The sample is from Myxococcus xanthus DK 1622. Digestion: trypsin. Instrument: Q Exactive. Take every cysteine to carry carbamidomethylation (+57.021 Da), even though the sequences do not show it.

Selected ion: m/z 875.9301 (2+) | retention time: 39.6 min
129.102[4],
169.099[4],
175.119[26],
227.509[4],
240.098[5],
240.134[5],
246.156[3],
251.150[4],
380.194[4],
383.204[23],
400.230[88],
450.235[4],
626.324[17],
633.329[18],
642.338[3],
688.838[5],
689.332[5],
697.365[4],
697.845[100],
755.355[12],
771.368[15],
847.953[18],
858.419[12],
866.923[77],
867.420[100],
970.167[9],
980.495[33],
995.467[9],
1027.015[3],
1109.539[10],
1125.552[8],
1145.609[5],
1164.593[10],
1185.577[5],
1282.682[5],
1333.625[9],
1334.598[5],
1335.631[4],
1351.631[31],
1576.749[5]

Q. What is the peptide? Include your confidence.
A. QLDEREPWAPEPGAR
ID confidence: firm, 99%
Close rivals: nothing close

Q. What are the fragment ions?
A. 175.119 y1 +R, 246.156 y2 +A, 400.230 y4 +PG, 626.324 y6 +PE, 697.365 y7 +A, 980.495 y9 +PW, 1109.539 y10 +E, 633.329 y11++ +R, 697.845 y12++ +E, 755.355 y13++ +D, 771.368 b6, 1351.631 b11, 1576.749 b14 +PGA, 383.204 y4-NH3, 688.838 y12-H2O++, 689.332 y12-NH3++, 1333.625 b11-H2O, 1334.598 b11-NH3, 866.923 p-H2O++, 867.420 p-NH3++, 169.099 internal-AP